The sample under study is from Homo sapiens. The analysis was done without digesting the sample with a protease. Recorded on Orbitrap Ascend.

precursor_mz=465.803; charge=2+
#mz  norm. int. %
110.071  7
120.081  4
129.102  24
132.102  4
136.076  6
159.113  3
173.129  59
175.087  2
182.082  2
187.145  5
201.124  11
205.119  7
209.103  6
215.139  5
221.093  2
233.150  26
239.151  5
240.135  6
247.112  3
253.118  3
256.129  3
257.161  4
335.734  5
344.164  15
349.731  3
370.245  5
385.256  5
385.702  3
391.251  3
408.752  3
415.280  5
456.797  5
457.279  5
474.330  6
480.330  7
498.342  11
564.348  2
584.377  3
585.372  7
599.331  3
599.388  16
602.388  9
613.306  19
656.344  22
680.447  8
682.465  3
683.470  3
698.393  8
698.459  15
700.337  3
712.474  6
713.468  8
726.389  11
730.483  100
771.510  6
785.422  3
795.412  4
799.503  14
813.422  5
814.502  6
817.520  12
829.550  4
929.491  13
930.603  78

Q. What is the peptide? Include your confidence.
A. TVKQKITL
Confidence: 99%

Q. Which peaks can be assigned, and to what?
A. 132.102: y(1), 173.129: a(2), 201.124: b(2), 215.139: y(2)-H2O, 233.150: y(2), 257.161: int KQ, 349.731: b(6)²⁺, 370.245: int QKI, 385.256: int KQK, 391.251: b(7)-H2O²⁺, 415.280: y(7)²⁺, 456.797: prec-H2O²⁺, 457.279: b(4), 474.330: y(4), 498.342: int KQKI, 584.377: y(5)-H2O, 585.372: b(5), 602.388: y(5), 680.447: b(6)-H2O, 698.459: b(6), 712.474: y(6)-H2O, 730.483: y(6), 771.510: a(7), 799.503: b(7), 829.550: y(7), 930.603: prec

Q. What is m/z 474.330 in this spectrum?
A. m/z 474.330 = y(4); the last 4 residues (KITL), charge 1+.

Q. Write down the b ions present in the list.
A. b2, b4, b5, b6 and b7.

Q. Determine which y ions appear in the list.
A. y1, y2, y4, y5, y6 and y7.

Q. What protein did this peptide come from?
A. TNF receptor-associated factor 5 (TRAF5, O00463), residues 351 to 358.